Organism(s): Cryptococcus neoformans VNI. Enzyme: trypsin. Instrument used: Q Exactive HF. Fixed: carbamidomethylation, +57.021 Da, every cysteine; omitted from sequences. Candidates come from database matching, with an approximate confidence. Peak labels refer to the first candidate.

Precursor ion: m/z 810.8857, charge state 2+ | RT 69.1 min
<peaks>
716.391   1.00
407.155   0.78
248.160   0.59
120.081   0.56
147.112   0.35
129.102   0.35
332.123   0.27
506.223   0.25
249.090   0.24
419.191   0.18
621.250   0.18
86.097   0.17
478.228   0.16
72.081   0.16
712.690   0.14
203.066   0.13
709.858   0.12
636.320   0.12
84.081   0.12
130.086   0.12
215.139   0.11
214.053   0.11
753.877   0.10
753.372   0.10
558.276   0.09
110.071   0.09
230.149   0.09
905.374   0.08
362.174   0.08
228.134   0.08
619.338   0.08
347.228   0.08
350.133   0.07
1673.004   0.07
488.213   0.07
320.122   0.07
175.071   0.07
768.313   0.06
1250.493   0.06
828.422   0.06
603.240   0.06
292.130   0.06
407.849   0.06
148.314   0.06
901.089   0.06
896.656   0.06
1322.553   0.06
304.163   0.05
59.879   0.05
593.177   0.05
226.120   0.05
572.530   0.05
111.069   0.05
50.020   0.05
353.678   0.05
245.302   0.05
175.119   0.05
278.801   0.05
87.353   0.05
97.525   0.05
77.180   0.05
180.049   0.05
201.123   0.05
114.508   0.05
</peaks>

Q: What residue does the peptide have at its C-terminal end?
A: The residue is lysine (K).

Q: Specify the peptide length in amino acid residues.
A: A total of 15 residues.

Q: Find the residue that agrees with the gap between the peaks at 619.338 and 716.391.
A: The step is 97.053; proline (P) has residue mass 97.053 and matches it.

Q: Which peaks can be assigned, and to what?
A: 147.112 [y1 +K]; 248.160 [y2 +T]; 347.228 [y3 +V]; 619.338 [y6 +GTN]; 716.391 [y7 +P]; 558.276 [y10++ +DFH]; 636.320 [y12++ +GV]; 709.858 [y13++ +F]; 753.372 [y14++ +S]; 203.066 [b2 +DS]; 350.133 [b3 +F]; 407.155 [b4 +G]; 506.223 [b5 +V]; 621.250 [b6 +D]; 768.313 [b7 +F]; 905.374 [b8 +H]; 129.102 [y1-H2O]; 130.086 [y1-NH3]; 230.149 [y2-H2O]; 332.123 [b3-H2O]; 488.213 [b5-H2O]; 603.240 [b6-H2O]; 175.071 [a2]; 478.228 [a5]; 201.123 [int. VT]; 292.130 [int. SFG]; 304.163 [int. FGV]; 419.191 [int. FGVD]; 72.081 [V immonium]; 84.081 [K-NH3 immonium]; 110.071 [H immonium]; 120.081 [F immonium]; 753.877 [y14++ 13C]

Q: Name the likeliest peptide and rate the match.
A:
1. DSFGVDFHPGTNVTK | 99%

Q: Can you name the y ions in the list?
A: y1, y2, y3, y6, y7, y10, y12, y13 and y14.

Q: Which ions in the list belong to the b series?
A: b2, b3, b4, b5, b6, b7 and b8.